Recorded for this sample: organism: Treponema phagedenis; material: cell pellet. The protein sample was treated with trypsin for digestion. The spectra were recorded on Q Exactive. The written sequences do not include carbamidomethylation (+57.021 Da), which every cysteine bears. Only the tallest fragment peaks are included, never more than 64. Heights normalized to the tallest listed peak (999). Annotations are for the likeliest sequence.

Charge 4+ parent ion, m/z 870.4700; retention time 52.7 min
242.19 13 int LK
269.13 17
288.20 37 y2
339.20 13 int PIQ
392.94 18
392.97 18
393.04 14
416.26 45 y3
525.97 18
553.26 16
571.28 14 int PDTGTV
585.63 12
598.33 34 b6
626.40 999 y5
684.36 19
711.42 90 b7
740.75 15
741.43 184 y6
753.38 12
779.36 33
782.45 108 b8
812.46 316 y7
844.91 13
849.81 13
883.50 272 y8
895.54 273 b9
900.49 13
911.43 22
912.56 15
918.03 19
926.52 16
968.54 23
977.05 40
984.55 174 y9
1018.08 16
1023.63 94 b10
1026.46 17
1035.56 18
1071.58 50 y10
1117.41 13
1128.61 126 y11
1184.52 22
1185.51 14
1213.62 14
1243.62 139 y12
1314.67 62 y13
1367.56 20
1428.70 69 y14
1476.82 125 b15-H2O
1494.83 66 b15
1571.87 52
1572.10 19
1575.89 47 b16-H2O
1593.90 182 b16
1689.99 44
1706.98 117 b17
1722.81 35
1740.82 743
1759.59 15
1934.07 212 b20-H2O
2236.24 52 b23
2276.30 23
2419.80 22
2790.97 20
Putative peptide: KAQAAQIALKPDTGTVLSGTVNADGSTAADPIQLR
Match probability: 99%
Modified residues: none
Elemental formula: C148H252N44O52
Monoisotopic mass: 3477.8427 Da
Explained intensity: 73%
Backbone bonds with an ion: 20 of 34
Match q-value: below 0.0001
Neutral mass: 3477.851 Da